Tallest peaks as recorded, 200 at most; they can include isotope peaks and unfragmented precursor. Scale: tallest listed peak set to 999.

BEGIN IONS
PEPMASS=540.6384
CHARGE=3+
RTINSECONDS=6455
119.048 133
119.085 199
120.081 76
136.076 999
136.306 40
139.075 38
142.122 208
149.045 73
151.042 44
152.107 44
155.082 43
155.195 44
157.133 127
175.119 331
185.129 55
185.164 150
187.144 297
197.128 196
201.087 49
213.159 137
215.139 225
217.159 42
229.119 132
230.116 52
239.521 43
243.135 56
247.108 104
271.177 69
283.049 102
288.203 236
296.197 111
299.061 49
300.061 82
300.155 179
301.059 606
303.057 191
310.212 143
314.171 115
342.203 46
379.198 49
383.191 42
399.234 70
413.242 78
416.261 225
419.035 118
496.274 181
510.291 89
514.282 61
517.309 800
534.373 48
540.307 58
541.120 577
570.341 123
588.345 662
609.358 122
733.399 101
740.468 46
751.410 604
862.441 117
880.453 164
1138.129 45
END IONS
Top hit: LTIVEAIEYATQLR, probability 99%
PTMs: none
Elemental formula: C73H122N18O23
Theoretical neutral mass: 1618.8930 Da
Error: +0.2 ppm
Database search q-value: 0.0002
From protein: Uncharacterized protein (BG04_3993, A0A0B6ALD3)
Species: Priestia megaterium
Neutral mass: 1618.893 Da
Order not shown by the fragments: L1-T2, I3-I7
Annotation:
175.119 → y1
288.203 → y2
416.261 → y3
517.309 → y4
588.345 → y5
751.410 → y6
880.453 → y7
215.139 → b2
271.177 → y2-17
399.234 → y3-17
570.341 → y5-18
733.399 → y6-18
862.441 → y7-18
197.128 → b2-18
310.212 → b3-18
609.358 → b6-18
187.144 → a2
157.133 → internal AI-28
185.129 → internal AI
185.164 → internal IV-28
201.087 → internal EA
213.159 → internal IV
229.119 → internal VE
230.116 → internal TQ
243.135 → internal IE
300.155 → internal VEA
314.171 → internal EAI
342.203 → internal IVE
413.242 → internal IVEA
136.076 → imm(Y)

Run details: The specimen is from Priestia megaterium NBRC 15308 = ATCC 14581. Proteomic analysis of Priestia megaterium cells on a Q Exactive mass spectrometer. Conditions of this sample: strain: NBRC 15308 (ATCC 14581). Protein cleavage by trypsin. Note that the instrument was Q Exactive.